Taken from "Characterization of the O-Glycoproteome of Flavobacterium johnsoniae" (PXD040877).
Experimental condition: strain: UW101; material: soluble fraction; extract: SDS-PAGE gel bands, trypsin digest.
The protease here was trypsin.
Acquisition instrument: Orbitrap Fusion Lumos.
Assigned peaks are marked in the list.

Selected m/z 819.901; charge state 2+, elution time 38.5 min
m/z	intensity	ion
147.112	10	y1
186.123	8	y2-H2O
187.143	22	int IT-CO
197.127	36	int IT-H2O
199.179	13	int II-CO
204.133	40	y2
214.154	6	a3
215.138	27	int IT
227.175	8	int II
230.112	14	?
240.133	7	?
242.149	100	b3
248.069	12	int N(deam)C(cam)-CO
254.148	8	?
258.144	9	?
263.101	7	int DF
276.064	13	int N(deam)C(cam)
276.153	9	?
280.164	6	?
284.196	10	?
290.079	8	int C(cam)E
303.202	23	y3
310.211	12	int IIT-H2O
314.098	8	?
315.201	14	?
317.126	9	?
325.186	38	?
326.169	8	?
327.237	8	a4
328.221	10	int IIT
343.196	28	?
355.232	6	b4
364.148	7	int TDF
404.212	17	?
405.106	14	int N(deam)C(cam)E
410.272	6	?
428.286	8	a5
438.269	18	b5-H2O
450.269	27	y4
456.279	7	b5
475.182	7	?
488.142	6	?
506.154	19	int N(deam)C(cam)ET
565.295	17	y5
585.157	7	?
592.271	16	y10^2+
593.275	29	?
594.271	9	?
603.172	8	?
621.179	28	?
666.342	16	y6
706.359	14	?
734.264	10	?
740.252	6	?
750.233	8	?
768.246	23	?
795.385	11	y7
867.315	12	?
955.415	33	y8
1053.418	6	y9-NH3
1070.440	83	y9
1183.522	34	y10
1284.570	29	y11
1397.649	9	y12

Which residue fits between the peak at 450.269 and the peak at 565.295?
Subtraction gives 115.026, which matches the residue mass of aspartate (D) (115.027).

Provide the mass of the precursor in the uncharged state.
Computed: 1637.787 Da. Method: (m/z − 1.00728) × 2.

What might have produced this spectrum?
GAIITLN(deam)C(cam)ETDFVGK
Conf.: 99%
Lower-ranked matches: -

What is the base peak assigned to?
m/z 242.149 represents b3, namely the first 3 residues (GAI), charge 1+.

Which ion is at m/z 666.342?
m/z 666.342 represents y6, namely the last 6 residues (TDFVGK), charge 1+.

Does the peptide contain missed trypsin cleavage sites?
Missed cleavages: none.